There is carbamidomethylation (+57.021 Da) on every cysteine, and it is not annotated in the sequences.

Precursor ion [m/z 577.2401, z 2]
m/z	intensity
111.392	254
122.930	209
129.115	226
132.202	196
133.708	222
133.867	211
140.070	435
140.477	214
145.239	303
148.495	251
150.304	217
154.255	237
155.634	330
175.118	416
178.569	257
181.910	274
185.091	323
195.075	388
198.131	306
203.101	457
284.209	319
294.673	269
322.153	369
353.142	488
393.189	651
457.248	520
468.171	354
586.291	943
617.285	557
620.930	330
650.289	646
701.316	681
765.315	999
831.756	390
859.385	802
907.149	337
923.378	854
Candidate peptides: {"ETGTDEQAM[Oxidation]R": "secure"}
Modified residues: oxidation on M9; Matched intensity: 48%; Backbone bonds with an ion: 6 of 9; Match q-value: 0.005; Order not fixed by the main ion series: E1-T2, G3-T4, E6-Q7
Peak assignments: 765.315 [y6], 586.291 [y5-CH4SO], 923.378 [y8], 859.385 [y8-CH4SO], 701.316 [y6-CH4SO], 393.189 [y3], 650.289 [y5], 457.248 [y4-CH4SO], 203.101 [a2], 175.118 [y1], 322.153 [y2]

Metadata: Protease: trypsin. Recorded with HCD fragmentation (instrument: Orbitrap Fusion Lumos).